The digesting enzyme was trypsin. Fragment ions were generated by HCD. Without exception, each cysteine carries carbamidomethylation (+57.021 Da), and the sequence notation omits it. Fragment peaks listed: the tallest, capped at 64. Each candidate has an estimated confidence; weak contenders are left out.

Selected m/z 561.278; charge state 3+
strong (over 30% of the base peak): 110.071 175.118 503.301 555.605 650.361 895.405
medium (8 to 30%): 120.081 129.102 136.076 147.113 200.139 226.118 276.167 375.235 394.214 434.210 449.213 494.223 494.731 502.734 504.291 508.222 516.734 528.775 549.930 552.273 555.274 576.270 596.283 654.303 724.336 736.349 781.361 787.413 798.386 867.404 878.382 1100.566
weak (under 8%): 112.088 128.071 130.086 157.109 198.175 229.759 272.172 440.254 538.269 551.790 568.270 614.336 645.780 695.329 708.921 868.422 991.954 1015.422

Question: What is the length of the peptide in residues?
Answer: 13 residues.

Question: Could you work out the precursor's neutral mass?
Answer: The neutral mass is 1680.812 Da, from (m/z − 1.00728) × 3.

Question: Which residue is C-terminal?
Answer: The residue is arginine (R).

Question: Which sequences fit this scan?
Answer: RYEFQGNHFQVTR
Match confidence: high

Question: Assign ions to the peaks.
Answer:
m/z 110.071: imm(H)
m/z 112.088: imm(R-NH3)
m/z 120.081: imm(F)
m/z 136.076: imm(Y)
m/z 157.109: y1-H2O
m/z 175.118: y1
m/z 276.167: y2
m/z 375.235: y3
m/z 394.214: y6^2
m/z 449.213: b3
m/z 503.301: y4
m/z 508.222: b8-NH3^2
m/z 516.734: b8^2
m/z 555.274: p-H2O^3
m/z 555.605: p-NH3^3
m/z 596.283: b4
m/z 645.780: b10-NH3^2
m/z 650.361: y5
m/z 654.303: b10^2
m/z 695.329: b11-NH3^2
m/z 724.336: b5
m/z 781.361: b6
m/z 787.413: y6
m/z 867.404: a7
m/z 878.382: b7-NH3
m/z 895.405: b7

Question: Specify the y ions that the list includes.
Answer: y1, y2, y3, y4, y5 and y6.

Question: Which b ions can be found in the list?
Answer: b3, b4, b5, b6, b7, b8 and b10.

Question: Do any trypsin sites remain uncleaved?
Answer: 1, after R1.